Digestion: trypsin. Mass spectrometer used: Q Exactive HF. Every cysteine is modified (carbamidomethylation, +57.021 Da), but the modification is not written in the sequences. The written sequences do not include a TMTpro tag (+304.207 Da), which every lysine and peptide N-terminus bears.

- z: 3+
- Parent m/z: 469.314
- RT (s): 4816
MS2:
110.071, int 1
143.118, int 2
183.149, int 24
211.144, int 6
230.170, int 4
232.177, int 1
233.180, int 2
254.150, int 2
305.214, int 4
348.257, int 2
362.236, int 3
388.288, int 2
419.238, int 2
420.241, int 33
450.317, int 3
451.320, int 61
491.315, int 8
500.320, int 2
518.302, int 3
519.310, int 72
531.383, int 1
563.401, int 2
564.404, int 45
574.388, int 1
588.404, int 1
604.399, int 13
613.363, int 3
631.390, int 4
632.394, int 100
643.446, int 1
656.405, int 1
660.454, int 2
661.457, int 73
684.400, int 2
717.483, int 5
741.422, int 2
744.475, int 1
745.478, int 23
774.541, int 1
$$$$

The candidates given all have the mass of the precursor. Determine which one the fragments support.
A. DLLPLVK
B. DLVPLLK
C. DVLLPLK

C
Matched b and y ions per candidate: 2 for A, 5 for B and 8 for C.

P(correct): 99%
Assigned peaks:
- 183.149: internal LP-CO
- 211.144: internal LP
- 305.214: cleaved tag
- 420.241: b1
- 451.320: y1
- 491.315: a2
- 519.310: b2
- 564.404: y2
- 604.399: a3
- 632.394: b3
- 643.446: y3-H2O
- 661.457: y3
- 717.483: a4
- 745.478: b4
- 774.541: y4